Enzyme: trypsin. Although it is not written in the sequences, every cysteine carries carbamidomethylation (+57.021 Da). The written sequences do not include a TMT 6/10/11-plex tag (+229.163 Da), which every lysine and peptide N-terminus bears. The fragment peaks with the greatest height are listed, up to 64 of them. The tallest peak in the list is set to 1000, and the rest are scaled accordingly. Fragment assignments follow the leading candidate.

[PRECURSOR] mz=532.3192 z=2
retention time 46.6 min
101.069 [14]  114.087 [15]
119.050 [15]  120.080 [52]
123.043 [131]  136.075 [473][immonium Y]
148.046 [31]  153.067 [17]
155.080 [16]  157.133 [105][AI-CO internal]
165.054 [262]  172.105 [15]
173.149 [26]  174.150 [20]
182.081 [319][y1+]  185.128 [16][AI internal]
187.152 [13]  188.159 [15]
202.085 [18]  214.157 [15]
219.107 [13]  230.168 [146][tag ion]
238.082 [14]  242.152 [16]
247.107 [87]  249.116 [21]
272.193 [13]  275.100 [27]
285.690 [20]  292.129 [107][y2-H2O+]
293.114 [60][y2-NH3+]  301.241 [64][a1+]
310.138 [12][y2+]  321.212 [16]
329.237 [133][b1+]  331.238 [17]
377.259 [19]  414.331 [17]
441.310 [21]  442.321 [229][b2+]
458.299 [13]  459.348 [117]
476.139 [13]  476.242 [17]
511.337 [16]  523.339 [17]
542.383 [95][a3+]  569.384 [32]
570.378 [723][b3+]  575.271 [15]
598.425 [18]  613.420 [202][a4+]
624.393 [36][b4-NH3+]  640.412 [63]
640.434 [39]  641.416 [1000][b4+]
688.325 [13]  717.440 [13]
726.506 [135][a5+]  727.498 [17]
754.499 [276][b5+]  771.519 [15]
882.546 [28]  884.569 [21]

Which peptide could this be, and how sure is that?
VLQAIQY
Match confidence: confident

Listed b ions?
b1, b2, b3, b4 and b5.

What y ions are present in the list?
y1 and y2.

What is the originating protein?
thioredoxin-dependent peroxiredoxin (HaLaN_09722, A0A699Z3D4, Haematococcus lacustris), residues 175 to 181; number of other genes with the same peptide: 2.